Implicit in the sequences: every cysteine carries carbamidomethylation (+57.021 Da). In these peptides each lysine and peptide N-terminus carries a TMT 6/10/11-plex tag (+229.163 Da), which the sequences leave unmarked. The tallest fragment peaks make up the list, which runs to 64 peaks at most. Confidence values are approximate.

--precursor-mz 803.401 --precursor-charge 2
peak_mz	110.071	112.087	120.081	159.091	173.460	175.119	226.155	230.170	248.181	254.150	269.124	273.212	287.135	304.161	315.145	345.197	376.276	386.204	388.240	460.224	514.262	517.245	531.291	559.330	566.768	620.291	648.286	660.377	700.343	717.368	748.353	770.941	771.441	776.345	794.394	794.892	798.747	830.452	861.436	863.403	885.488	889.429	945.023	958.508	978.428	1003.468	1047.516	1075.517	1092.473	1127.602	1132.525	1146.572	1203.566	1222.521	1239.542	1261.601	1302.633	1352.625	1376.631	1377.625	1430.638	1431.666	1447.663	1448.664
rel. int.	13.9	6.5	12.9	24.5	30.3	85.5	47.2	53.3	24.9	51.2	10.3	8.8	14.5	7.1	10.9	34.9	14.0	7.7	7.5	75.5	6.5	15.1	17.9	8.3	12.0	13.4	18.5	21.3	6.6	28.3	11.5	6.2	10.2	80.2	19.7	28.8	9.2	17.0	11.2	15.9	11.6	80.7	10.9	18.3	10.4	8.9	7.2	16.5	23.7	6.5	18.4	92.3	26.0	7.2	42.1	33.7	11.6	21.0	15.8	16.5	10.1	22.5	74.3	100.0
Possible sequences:
#1 DDGMQIWGAVER | secure, 99%
Mods: only the fixed ones | Explained intensity: 58% | Cleavages seen: 11 of 11 | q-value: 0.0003 | From protein: Polyunsaturated fatty acid lipoxygenase ALOX15B (ALOX15B, O15296) | Position in protein: 475-486 | Organism: Homo sapiens | Precursor neutral mass: 1604.787 Da | Stretches of unproven order: none
Matched peaks: {"112.087": "imm(R-NH3)", "159.091": "imm(W)", "175.119": "y1", "230.170": "intact tag", "287.135": "y2-NH3", "304.161": "y2", "315.145": "internal-WGA", "345.197": "b1", "386.204": "y3-NH3", "460.224": "b2", "514.262": "y5-NH3", "517.245": "b3", "531.291": "y5", "620.291": "a4", "648.286": "b4", "700.343": "y6-NH3", "717.368": "y6", "748.353": "a5", "776.345": "b5", "794.394": "precursor-H2O++", "794.892": "precursor-NH3++", "830.452": "y7", "861.436": "a6", "889.429": "b6", "958.508": "y8", "1047.516": "a7", "1075.517": "b7", "1132.525": "b8", "1146.572": "y10", "1203.566": "b9", "1261.601": "y11", "1302.633": "b10", "1431.666": "b11"}

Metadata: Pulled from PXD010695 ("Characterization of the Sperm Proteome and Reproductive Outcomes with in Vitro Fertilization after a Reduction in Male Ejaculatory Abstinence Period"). Source species: Homo sapiens. enzyme=trypsin. MS/MS on Orbitrap Fusion, fragmentation by HCD.